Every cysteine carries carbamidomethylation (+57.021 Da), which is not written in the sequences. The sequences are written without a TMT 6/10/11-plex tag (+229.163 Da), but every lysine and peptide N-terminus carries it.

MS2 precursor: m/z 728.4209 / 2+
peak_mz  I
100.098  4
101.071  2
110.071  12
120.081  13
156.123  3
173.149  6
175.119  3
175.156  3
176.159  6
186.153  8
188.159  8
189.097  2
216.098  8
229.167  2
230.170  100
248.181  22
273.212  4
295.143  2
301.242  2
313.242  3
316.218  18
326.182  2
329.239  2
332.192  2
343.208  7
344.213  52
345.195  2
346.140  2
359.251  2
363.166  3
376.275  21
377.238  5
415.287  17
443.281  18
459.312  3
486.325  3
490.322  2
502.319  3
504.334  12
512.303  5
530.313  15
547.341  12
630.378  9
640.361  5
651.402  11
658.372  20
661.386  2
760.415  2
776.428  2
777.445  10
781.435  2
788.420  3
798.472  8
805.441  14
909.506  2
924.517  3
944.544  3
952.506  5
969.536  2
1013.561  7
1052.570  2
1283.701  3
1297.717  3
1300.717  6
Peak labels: 101.071: imm Q; 120.081: imm F; 216.098: SQ internal; 230.170: whole tag; 295.143: FF internal; 316.218: a1; 344.213: b1; 359.251: y1-NH3; 363.166: SQF internal; 376.275: y1; 415.287: a2; 443.281: b2; 486.325: y2-H2O; 502.319: a3; 504.334: y2; 512.303: b3-H2O; 530.313: b3; 630.378: a4; 640.361: b4-H2O; 651.402: y3; 658.372: b4; 777.445: a5; 788.420: b5-NH3; 798.472: y4; 805.441: b5; 909.506: y5-NH3; 924.517: a6; 952.506: b6; 1013.561: y6
Candidate: NVSQFFQK, 99%
Modifications: only the fixed ones; Theoretical neutral mass: 1454.8287 Da; Error: -1.0 ppm; Explained intensity: 72%; Species: Homo sapiens; Neutral mass: 1454.827 Da; Residues the ladder does not order: none

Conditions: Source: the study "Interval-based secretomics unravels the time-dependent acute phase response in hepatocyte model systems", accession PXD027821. Sample: Homo sapiens. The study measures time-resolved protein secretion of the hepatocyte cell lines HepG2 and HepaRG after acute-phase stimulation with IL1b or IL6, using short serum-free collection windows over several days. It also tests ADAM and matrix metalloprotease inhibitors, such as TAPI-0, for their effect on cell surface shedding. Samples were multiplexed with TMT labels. Conditions of this sample: material: secretome (cell culture supernatant). The digesting enzyme was trypsin. The mass spectrometer used for acquisition was Q Exactive.